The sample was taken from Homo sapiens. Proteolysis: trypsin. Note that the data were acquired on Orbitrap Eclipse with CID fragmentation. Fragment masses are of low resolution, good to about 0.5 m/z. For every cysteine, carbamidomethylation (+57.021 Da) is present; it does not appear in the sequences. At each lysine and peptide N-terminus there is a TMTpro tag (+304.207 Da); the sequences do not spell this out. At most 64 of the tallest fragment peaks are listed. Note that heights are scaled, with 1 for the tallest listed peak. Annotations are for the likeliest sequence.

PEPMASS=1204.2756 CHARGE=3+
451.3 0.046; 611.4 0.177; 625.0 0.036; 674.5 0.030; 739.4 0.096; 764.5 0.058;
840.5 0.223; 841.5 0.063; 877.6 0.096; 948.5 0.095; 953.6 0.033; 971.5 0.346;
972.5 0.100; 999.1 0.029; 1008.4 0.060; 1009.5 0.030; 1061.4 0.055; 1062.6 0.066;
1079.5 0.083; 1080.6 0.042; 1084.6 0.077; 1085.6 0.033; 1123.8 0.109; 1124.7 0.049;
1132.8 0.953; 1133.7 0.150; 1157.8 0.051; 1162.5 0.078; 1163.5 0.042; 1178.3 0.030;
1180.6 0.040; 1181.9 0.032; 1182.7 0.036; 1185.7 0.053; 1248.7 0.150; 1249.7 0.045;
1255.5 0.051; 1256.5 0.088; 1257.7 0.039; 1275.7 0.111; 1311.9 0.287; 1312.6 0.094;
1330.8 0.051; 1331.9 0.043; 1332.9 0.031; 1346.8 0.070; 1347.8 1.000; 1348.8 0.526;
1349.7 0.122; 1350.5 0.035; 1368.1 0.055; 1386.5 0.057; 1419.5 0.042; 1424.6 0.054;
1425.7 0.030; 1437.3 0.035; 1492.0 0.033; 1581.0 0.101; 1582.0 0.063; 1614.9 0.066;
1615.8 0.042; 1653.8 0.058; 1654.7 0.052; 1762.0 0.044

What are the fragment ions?
- 451.3: y1
- 611.4: y2
- 739.4: y3
- 764.5: b4
- 840.5: y4
- 841.5: y4+i
- 877.6: b5
- 948.5: b6
- 953.6: y5-H2O
- 971.5: y5
- 972.5: y5+i
- 999.1: y14²⁺
- 1062.6: b7
- 1084.6: y6
- 1085.6: y6+i
- 1123.8: y17-H2O²⁺
- 1132.8: y17²⁺
- 1178.3: b19²⁺
- 1185.7: y7
- 1248.7: b9
- 1249.7: b9+i
- 1256.5: y8
- 1257.7: y8+i
- 1311.9: b22-H2O²⁺
- 1330.8: b10-NH3
- 1331.9: b10-NH3+i
- 1347.8: b10
- 1348.8: b10+i
- 1581.0: b26²⁺
- 1614.9: b13
- 1615.8: b13+i
- 1762.0: b14

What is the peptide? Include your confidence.
MNTLLANGEVPGLFEGDEYATLMTQCK
Confidence in the match: very strong, 99%

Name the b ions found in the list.
b4, b5, b6, b7, b9, b10, b13, b14, b19 and b26.

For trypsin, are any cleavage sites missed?
No.